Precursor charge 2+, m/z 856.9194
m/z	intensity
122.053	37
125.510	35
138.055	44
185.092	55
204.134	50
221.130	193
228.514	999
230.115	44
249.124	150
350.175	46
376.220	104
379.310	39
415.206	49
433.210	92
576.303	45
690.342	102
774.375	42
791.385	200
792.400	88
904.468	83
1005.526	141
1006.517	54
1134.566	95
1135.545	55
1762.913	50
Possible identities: unidentified
Measured neutral mass: 1711.824 Da

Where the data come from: Origin (species): Homo sapiens. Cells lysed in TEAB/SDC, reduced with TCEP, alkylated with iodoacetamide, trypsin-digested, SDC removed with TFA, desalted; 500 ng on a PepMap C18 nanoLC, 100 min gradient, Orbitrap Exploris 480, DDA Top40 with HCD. Experimental condition: strain: A549; material: cells. Digestion: trypsin. The spectra come from Orbitrap Exploris 480, and fragmentation was by HCD.